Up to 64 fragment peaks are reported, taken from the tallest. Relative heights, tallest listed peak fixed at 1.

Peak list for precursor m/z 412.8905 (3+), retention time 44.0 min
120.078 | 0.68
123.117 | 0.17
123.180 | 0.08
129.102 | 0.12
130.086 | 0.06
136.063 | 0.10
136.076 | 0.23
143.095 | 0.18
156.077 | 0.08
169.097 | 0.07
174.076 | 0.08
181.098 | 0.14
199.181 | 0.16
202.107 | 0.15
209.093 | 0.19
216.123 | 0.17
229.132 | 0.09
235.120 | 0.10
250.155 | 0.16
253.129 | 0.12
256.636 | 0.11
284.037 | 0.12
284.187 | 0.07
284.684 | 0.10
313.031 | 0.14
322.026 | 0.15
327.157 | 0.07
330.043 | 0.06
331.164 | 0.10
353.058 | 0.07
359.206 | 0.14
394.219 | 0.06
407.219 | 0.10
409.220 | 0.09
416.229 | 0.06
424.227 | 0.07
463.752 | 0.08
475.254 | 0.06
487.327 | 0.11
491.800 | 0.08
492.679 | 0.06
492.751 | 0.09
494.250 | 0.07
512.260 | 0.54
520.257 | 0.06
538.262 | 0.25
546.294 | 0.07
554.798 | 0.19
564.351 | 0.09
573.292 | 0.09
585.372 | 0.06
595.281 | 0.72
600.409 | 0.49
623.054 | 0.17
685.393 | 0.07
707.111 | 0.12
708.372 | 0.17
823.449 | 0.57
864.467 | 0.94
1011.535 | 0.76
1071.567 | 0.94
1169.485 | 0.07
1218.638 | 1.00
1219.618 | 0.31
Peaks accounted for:
ion	m/z
y3	409.220
y4	538.262
y5	595.281
y6	708.372
y7	864.467
y8	1011.535
y9++	554.798
b9	1071.567
y4-H2O	520.257
y7-NH3++	424.227
b2-NH3	209.093
b4-NH3	512.260
b4-NH3++	256.636
Sequence: QPFRLGERSF (confidence 99%)
Chemical formula: C56H85N17O15 | Theoretical neutral mass: 1235.6411 Da | Mass error: +6.9 ppm | Backbone bonds with an ion: 8 of 9 | Order taken from the database: R8-S9

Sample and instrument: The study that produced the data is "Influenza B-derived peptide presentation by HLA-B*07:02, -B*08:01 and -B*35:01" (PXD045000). Organism of origin: Homo sapiens. The sample: strain: C1R.B*35:01; material: B-lymphoblastoid cells; genotype: transfected with HLA-B*35:01; treatment: uninfected; extract: HLA class I peptides immunopurified with W6/32 antibody; fraction: pool 1. Sample preparation did not include digestion with a protease. MS/MS acquired on Q Exactive.